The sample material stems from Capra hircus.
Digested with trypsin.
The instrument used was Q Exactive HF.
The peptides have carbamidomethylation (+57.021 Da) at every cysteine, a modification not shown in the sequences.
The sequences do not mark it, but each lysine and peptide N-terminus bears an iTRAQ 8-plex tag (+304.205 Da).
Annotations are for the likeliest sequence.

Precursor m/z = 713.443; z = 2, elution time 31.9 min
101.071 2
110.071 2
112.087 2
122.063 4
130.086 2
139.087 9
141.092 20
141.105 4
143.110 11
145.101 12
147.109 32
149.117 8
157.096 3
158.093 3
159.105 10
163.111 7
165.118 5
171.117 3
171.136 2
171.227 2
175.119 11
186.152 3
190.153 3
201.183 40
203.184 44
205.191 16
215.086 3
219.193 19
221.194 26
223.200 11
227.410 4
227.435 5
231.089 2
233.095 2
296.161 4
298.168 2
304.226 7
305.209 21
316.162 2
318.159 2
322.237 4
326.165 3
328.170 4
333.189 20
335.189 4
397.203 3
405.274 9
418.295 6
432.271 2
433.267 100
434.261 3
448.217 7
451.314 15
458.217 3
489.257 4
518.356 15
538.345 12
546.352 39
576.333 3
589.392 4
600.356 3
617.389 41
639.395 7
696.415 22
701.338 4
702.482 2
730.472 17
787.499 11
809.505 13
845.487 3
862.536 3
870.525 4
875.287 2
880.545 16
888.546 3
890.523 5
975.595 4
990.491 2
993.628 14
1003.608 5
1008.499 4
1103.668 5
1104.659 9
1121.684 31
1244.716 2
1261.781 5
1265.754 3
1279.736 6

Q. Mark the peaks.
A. 433.267 b1; 617.389 b3; 546.352 b2; 696.415 y4; 305.209 tag ion; 730.472 b4; 880.545 y6; 451.314 y1; 518.356 a2; 993.628 y7; 809.505 y5; 538.345 y2; 787.499 b5; 405.274 a1; 639.395 y3; 589.392 a3; 870.525 b6-H2O; 975.595 b7; 888.546 b6; 862.536 y6-H2O; 600.356 b3-NH3; 702.482 a4; 101.071 immonium Q

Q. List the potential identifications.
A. QIALGTSK (99%)

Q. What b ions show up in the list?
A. b1, b2, b3, b4, b5, b6 and b7.

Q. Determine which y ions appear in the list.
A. y1, y2, y3, y4, y5, y6 and y7.